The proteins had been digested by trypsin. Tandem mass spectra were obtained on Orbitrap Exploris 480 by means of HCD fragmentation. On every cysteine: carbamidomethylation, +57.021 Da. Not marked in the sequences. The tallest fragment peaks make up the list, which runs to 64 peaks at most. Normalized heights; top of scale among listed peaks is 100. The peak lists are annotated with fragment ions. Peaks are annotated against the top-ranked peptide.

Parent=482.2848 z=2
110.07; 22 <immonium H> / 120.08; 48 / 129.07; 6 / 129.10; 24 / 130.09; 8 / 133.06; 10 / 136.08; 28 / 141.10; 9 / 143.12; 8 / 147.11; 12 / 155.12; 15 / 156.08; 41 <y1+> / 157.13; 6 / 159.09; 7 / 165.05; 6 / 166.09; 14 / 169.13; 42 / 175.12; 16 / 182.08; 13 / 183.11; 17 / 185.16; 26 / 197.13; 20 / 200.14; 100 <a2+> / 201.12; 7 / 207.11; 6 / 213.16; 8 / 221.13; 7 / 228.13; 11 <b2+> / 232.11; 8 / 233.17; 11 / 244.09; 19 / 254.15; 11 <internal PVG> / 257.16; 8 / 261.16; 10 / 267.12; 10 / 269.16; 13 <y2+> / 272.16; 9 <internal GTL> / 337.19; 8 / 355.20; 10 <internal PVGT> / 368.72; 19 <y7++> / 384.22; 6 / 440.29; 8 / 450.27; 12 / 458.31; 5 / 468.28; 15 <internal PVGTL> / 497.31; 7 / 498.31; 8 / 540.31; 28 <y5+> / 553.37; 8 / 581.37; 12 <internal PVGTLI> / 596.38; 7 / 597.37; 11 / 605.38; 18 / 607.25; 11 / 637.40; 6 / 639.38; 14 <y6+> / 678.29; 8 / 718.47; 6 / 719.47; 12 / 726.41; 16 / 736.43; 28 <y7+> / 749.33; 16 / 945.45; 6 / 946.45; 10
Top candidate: NIPVGTLIH
Posterior probability: 0.50
Other contenders: NIPVGTLLH (prob. 0.50)
Precursor neutral mass: 962.555 Da